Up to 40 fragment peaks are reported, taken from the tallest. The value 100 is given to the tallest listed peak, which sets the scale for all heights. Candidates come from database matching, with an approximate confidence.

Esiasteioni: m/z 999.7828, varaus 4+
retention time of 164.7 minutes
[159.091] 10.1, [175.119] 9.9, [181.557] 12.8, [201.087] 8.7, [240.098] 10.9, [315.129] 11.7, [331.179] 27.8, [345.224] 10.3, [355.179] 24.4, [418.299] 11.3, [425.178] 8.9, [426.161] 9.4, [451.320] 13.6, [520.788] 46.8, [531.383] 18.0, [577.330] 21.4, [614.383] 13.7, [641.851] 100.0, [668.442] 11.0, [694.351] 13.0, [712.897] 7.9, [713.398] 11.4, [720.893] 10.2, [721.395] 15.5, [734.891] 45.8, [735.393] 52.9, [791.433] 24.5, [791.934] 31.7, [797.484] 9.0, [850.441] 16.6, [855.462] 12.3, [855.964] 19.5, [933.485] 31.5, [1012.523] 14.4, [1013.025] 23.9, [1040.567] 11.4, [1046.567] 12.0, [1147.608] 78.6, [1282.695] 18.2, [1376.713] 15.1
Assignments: 175.119 (y1) | 345.224 (y3) | 694.351 (y6) | 850.441 (y8) | 1147.608 (y11) | 1376.713 (y13) | 418.299 (b1) | 531.383 (b2) | 668.442 (b3) | 797.484 (b4) | 1040.567 (b6) | 520.788 (b6++) | 577.330 (b7++) | 1282.695 (b8) | 641.851 (b8++) | 734.891 (b9++) | 791.433 (b10++) | 855.462 (b11++) | 1012.523 (b14++) | 201.087 (int(AE)) | 315.129 (int(QAD)) | 159.091 (immonium W) | 735.393 (b9++ isotope) | 791.934 (b10++ isotope) | 855.964 (b11++ isotope) | 1013.025 (b14++ isotope)
Top hit: [TMTpro]-LIHEQDLEWLQQADVVVAEVTQPSLGVGYELGR
Probability: 99%
Could also be: n/a
Mods: a TMTpro tag on the N-terminus
Chemical formula: C173[13C]7H284N44[15N]2O56
Theoretical neutral mass: 3995.0965 Da
Precursor error: +1.4 ppm
Share of listed intensity explained: 75%
Bond coverage: 17 of 32
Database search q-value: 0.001
Residues the ladder does not order: Q5-D6, Q12-D14, V15-V20, T21-Q22, P23-L25, G26-V27, G28-E30, L31-G32

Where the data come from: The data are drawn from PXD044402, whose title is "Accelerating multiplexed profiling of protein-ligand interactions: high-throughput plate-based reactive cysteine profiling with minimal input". In terms of species, the sample is from Homo sapiens. HEK293T lysate (10–20 µg) treated with compounds (50 µM, 1 h), DBIA probe labelling, SP3 one-pot digestion (Lys-C/trypsin), TMT 18-plex labelling, streptavidin enrichment of probe-labelled cysteine peptides, fractionation, Orbitrap Eclipse LC-MS/MS. Sample details: strain: HEK293T; material: cell lysate; extract: DBIA-labelled cysteine peptides, streptavidin enrichment. Proteolysis was carried out with trypsin. Run on Orbitrap Eclipse, fragmented with HCD.